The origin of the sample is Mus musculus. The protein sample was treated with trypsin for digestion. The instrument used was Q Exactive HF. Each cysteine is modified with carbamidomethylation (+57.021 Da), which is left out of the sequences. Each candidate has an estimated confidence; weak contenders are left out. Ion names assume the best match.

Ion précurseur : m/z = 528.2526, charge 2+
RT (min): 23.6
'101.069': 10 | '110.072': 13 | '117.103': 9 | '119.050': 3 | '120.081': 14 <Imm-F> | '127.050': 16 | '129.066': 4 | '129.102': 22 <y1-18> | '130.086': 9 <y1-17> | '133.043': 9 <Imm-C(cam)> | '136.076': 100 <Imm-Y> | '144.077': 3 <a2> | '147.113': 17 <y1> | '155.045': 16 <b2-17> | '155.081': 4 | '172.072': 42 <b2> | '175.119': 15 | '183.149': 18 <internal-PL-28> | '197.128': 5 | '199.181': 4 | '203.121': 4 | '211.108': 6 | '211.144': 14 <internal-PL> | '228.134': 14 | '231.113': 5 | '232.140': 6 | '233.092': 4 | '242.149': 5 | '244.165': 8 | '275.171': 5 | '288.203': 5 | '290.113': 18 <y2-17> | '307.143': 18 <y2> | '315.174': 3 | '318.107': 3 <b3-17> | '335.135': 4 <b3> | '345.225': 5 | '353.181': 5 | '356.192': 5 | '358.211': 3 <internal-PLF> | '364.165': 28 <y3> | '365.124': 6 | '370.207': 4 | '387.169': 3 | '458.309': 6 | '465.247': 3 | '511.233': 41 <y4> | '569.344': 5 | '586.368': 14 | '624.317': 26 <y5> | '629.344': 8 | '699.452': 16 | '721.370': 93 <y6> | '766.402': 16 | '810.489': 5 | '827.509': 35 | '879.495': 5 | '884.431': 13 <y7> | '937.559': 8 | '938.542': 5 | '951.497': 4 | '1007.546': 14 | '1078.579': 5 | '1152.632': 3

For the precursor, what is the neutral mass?
1054.491 Da, found by subtracting 1.00728 from the m/z and multiplying the difference by 2.

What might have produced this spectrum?
GNYPLFGCK (almost certain, 99%)
Another precursor seems to contribute: VQQIQLLGR [z=2] - y1 175.119, b2 228.134, y2 232.140, y3 345.225, b3 356.192, y4 458.309, y5 586.368, y6 699.452, y7 827.509